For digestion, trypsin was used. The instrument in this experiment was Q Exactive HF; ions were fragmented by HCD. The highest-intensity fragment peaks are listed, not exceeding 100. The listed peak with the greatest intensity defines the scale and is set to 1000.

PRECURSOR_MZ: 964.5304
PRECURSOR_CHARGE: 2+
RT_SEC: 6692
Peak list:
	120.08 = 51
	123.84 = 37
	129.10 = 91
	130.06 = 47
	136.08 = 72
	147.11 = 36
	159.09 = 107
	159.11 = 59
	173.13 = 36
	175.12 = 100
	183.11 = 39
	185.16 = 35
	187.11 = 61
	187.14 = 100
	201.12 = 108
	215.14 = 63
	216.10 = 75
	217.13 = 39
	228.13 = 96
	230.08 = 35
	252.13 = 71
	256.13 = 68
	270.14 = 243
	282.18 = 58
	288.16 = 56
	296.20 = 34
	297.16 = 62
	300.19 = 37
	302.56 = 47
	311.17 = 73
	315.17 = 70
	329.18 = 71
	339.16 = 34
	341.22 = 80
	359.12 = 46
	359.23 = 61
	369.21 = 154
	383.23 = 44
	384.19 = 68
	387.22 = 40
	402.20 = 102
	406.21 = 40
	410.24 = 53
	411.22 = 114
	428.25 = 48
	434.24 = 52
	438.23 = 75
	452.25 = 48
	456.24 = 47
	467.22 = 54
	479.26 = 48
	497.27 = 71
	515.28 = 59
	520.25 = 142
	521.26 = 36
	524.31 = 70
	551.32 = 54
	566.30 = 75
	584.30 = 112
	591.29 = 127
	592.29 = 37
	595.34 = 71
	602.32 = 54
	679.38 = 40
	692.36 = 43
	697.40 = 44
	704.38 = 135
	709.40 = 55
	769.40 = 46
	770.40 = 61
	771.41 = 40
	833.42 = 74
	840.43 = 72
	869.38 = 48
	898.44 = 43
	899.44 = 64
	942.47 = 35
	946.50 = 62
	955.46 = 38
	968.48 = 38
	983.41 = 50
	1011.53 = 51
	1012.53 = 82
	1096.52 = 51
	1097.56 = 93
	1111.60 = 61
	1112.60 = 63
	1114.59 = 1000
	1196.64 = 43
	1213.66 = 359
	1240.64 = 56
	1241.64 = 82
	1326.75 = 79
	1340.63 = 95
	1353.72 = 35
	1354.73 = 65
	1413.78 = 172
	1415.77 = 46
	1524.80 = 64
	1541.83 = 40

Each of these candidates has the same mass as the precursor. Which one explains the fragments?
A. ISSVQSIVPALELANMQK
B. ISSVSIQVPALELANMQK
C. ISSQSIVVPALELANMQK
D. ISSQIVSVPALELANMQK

A
How many b and y ions match? 16 for A, 14 for B, 11 for C and 11 for D.

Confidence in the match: 99%
What each peak is:
y1-H2O 129.10
y1 147.11
internal SV-CO 159.11
a2 173.13
b2-H2O 183.11
internal SV 187.11
b2 201.12
internal QS 216.10
internal VQ 228.13
b3-H2O 270.14
internal PAL 282.18
b3 288.16
internal SVQ-H2O 297.16
internal SIV 300.19
internal SVQ 315.17
a4 359.23
b4-H2O 369.21
b4 387.22
internal SSVQ 402.20
y3 406.21
internal PALE 411.22
b5-H2O 497.27
b5 515.28
y4 520.25
internal PALEL 524.31
b6-H2O 584.30
y5 591.29
internal PALELA 595.34
y6 704.38
y7 833.42
y8 946.50
y10-NH3 1097.56
y10 1114.59
y11-NH3 1196.64
y11 1213.66
y12 1326.75
y13 1413.78
y14-NH3 1524.80
y14 1541.83
Probable co-eluting peptide: TLNDELEVIEGFKFDR (2+, m/z 962.99): y1 175.12, b2 215.14, b3 329.18, y6 769.40, y7 898.44, y8 1011.53